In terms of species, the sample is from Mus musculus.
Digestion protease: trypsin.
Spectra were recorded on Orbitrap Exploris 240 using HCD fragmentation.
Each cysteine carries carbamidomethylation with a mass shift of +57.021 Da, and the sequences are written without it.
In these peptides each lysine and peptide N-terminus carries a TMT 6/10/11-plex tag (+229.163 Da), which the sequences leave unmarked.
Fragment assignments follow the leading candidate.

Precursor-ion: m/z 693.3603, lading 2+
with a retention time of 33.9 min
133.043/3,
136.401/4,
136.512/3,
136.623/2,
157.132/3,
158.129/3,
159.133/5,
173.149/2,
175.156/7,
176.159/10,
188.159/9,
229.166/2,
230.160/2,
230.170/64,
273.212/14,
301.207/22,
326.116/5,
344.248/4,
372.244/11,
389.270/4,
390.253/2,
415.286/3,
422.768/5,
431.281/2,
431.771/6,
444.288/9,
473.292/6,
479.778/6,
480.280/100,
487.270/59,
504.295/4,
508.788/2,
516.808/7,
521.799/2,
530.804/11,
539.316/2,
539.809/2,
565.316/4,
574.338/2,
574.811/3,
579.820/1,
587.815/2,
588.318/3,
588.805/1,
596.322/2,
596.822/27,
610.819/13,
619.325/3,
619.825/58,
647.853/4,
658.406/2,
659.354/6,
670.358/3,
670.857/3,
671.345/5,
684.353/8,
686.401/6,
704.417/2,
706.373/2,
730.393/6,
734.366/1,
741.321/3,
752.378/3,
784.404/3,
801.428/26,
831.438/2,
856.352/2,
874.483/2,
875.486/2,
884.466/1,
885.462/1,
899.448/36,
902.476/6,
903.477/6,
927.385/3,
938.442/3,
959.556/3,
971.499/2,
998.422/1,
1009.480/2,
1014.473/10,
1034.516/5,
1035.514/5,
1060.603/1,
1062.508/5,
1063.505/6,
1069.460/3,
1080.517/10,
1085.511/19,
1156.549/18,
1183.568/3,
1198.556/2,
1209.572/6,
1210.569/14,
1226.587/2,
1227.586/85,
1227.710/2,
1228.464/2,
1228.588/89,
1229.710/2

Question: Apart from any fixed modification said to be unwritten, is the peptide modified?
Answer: Negative.

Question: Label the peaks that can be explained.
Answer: {"480.280": "b5++", "230.170": "whole tag", "487.270": "b3+", "899.448": "y5+", "301.207": "b1+", "1085.511": "y7+", "273.212": "a1+", "610.819": "b7++", "372.244": "b2+", "530.804": "b6++", "1014.473": "y6+", "684.353": "precursor-H2O++", "659.354": "ADKD internal", "326.116": "y2+", "422.768": "b4++", "344.248": "a2+", "959.556": "b5+", "588.318": "DKD internal", "133.043": "C(cam) immonium", "521.799": "b6-H2O++", "574.338": "KDT internal", "1060.603": "b6+", "734.366": "KDTC internal"}

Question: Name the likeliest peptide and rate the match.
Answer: AADKDTCF, very high

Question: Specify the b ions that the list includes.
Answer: b1, b2, b3, b4, b5, b6 and b7.

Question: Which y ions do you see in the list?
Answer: y2, y5, y6 and y7.

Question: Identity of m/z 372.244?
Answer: The annotation at m/z 372.244 is b2+, which stands for the first 2 residues (AA), charge 1+.